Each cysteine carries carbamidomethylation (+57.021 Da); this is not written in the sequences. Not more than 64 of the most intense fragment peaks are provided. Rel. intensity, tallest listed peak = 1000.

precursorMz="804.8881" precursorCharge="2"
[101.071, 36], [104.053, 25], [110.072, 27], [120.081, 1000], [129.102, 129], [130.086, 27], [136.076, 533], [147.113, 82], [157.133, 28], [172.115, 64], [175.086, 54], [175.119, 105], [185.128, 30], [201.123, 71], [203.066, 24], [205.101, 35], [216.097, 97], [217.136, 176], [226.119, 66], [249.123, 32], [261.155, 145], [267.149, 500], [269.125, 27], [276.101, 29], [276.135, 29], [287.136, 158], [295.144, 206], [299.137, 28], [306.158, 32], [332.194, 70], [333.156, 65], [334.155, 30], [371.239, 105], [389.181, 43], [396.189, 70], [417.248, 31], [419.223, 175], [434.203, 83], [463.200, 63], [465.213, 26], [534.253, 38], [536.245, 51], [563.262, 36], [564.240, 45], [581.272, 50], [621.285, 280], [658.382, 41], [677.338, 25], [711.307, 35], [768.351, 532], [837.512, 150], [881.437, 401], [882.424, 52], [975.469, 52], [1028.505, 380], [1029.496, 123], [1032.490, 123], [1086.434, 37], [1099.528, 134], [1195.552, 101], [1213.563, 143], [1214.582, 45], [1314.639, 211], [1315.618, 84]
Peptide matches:
1. FFTNAFLFSDSANK	confident, 99%
Modified residues: none | Calculated monoisotopic mass: 1607.7620 Da | Matched intensity: 65% | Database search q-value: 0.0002 | Taxon: Drosophila melanogaster | Stretches of unproven order: none
Peak identities:
[101.071, 36] (none), [104.053, 25] (none), [110.072, 27] (none), [120.081, 1000] (immonium F), [129.102, 129] (y1-H2O), [130.086, 27] (y1-NH3), [136.076, 533] (none), [147.113, 82] (y1), [157.133, 28] (none), [172.115, 64] (none), [175.086, 54] (none), [175.119, 105] (none), [185.128, 30] (none), [201.123, 71] (none), [203.066, 24] (int. SD), [205.101, 35] (none), [216.097, 97] (int. TN), [217.136, 176] (none), [226.119, 66] (none), [249.123, 32] (int. FT), [261.155, 145] (y2), [267.149, 500] (a2), [269.125, 27] (int. TNA-H2O), [276.101, 29] (none), [276.135, 29] (none), [287.136, 158] (int. TNA), [295.144, 206] (b2), [299.137, 28] (none), [306.158, 32] (none), [332.194, 70] (y3), [333.156, 65] (int. NAF), [334.155, 30] (none), [371.239, 105] (none), [389.181, 43] (none), [396.189, 70] (b3), [417.248, 31] (none), [419.223, 175] (y4), [434.203, 83] (int. FTNA), [463.200, 63] (none), [465.213, 26] (none), [534.253, 38] (y5), [536.245, 51] (none), [563.262, 36] (b5-H2O), [564.240, 45] (b5-NH3), [581.272, 50] (b5), [621.285, 280] (y6), [658.382, 41] (none), [677.338, 25] (none), [711.307, 35] (b6-NH3), [768.351, 532] (y7), [837.512, 150] (none), [881.437, 401] (y8), [882.424, 52] (none), [975.469, 52] (none), [1028.505, 380] (y9), [1029.496, 123] (none), [1032.490, 123] (none), [1086.434, 37] (none), [1099.528, 134] (y10), [1195.552, 101] (none), [1213.563, 143] (none), [1214.582, 45] (none), [1314.639, 211] (y12), [1315.618, 84] (none)

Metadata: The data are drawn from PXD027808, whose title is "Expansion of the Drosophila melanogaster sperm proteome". The material is from Drosophila melanogaster. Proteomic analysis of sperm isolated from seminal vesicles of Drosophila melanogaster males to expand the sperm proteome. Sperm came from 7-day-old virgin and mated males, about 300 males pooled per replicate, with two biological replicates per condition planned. The sample: strain: w1118; material: sperm from seminal vesicles; time: 7 days old; medium: cornmeal medium. Enzyme used for proteolysis: trypsin. Instrument = Q Exactive.